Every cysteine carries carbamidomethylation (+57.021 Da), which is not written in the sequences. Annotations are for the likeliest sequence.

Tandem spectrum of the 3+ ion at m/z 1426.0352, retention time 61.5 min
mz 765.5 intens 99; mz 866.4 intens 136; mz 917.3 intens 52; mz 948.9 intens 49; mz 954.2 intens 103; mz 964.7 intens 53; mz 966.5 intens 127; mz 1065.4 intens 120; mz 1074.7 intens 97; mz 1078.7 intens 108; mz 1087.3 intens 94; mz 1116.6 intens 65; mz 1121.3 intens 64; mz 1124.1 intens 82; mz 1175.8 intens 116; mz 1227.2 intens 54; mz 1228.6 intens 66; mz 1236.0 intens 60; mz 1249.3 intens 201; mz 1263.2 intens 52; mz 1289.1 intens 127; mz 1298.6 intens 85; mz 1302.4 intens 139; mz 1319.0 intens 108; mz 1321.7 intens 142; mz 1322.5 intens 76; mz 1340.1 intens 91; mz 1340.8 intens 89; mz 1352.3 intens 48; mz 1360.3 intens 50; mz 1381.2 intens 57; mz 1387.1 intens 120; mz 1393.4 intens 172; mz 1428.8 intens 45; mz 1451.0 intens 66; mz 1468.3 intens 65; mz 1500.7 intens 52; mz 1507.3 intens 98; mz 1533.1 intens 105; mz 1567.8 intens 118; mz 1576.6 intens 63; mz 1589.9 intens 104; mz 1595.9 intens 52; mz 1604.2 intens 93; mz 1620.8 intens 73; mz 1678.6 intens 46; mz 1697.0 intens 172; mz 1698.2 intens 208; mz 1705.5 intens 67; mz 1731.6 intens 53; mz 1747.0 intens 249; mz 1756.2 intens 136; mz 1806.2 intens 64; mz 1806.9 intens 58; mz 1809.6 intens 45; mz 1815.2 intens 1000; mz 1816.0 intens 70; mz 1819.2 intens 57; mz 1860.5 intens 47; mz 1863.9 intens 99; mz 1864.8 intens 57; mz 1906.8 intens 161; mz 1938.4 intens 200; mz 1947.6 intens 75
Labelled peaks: 765.5 -> y7, 866.4 -> y8, 1340.8 -> y12, 1809.6 -> y16, 1906.8 -> y17, 1074.7 -> y19^2, 1124.1 -> y20^2, 1321.7 -> y24^2, 1815.2 -> y33^2, 1947.6 -> y35^2, 1121.3 -> b20^2, 1576.6 -> b28^2, 1604.2 -> y29-18^2, 1938.4 -> y35-18^2, 966.5 -> b18-98^2, 1567.8 -> b28-18^2, 1065.4 -> b19^2 or y19-18^2, 1298.6 -> b23^2 or y35^3, 1697.0 -> b30-18^2 or b30-17^2, 1756.2 -> b31^2 or b32-98^2, 1393.4 -> prec-98^3
What it could be:
- SQS[+79.9663]PS[+79.9663]PPPLPEDLEKAPVVLQPEQIVSEEETPPPLLTK, about even
- S[+79.9663]QSPS[+79.9663]PPPLPEDLEKAPVVLQPEQIVSEEETPPPLLTK, less likely
- S[+79.9663]QS[+79.9663]PSPPPLPEDLEKAPVVLQPEQIVSEEETPPPLLTK, less likely
From protein: Apoptotic chromatin condensation inducer in the nucleus (Acin1, Q9JIX8) | Residues: 387-424 | Organism: Mus musculus | Precursor neutral mass: 4275.084 Da

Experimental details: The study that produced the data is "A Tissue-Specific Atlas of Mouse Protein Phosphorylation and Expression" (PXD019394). Source organism: Mus musculus. Conditions of this sample: run type: fraction series; material: testis; extract: phosphopeptides, SCX-IMAC enrichment; fraction: 2. Protease: trypsin. Instrument: LTQ Orbitrap, CID. Fragment m/z values are accurate only to about 0.5.